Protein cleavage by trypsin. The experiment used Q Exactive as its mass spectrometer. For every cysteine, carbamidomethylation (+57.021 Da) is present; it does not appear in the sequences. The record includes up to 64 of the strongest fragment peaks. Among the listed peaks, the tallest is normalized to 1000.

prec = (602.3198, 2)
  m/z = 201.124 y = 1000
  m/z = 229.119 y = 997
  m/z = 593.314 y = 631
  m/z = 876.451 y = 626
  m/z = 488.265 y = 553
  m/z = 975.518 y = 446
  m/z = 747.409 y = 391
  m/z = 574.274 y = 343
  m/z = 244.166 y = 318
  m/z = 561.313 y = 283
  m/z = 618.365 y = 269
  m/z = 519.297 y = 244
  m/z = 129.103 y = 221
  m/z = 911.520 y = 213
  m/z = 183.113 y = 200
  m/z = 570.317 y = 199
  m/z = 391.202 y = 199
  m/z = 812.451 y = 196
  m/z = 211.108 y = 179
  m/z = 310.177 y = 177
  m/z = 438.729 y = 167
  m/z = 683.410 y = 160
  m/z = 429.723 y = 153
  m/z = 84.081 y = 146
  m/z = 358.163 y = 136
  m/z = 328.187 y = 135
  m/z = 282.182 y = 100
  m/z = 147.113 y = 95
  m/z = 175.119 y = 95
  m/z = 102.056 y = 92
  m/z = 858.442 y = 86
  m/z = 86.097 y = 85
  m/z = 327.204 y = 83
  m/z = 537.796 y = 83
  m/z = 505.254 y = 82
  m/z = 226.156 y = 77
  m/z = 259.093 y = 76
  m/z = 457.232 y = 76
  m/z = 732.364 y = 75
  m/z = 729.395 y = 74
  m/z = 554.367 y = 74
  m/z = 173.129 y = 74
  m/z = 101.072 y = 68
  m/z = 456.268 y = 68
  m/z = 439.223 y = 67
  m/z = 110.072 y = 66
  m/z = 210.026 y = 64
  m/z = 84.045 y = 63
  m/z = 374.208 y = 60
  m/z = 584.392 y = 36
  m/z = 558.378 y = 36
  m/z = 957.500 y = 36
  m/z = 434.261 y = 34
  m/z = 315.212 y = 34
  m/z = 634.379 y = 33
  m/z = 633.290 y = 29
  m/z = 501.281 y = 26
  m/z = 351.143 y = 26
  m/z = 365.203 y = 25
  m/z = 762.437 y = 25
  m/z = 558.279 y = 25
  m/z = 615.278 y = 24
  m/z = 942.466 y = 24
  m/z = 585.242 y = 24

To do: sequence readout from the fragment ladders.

The neutral mass of the precursor (m/z 602.3198, 2+) is 1202.625 Da.

Start at 19.018 (water plus a proton) and follow the y series from the C-terminus:
y1 147.113: +128.095 = K
y2 244.166: +97.053 = P
y3 391.202: +147.036 = M(+15.99)
y4 519.297: +128.095 = K
y5 618.365: +99.068 = V
y6 747.409: +129.044 = E
y7 876.451: +129.042 = E
y8 975.518: +99.067 = V
Interval from the last y ion to the full peptide (MH+): 228.11 = a gap that may be D + L/I, or E + V (this step gives no order)

b series read N-terminus first; origin at a proton (1.007):
b2 229.119: +228.112 = a gap that may be D + L/I, or E + V, or M + P (this step gives no order)
b3 328.187: +99.068 = V
b4 457.232: +129.045 = E

The steps fix [228.112 Da]VEEVKM[Oxidation]PK, where a mass stands for residues that they leave open.

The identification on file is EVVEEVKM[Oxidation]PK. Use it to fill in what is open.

- EV: calculated 228.111, observed 228.112
Its calculated mass is 1202.622 Da, and the precursor gives 1202.625.

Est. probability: 0.99
What each peak is:
84.045	E-H2O immonium
84.081	K-NH3 immonium
102.056	a1
129.103	y1-H2O
147.113	y1
201.124	a2
211.108	b2-H2O
226.156	y2-H2O
229.119	b2
244.166	y2
259.093	internal-EE
310.177	b3-H2O
327.204	y3-CH4SO
328.187	b3
358.163	internal-VEE
365.203	y6-H2O^2
374.208	y6^2
391.202	y3
429.723	y7-H2O^2
438.729	y7^2
439.223	b4-H2O
456.268	y8-CH4SO^2
457.232	b4
488.265	y8^2
519.297	y4
537.796	y9^2
554.367	y5-CH4SO
570.317	p-CH4SO^2
593.314	p-H2O^2
618.365	y5
683.410	y6-CH4SO
729.395	y6-H2O
747.409	y6
812.451	y7-CH4SO
858.442	y7-H2O
876.451	y7
911.520	y8-CH4SO
942.466	b8-H2O
975.518	y8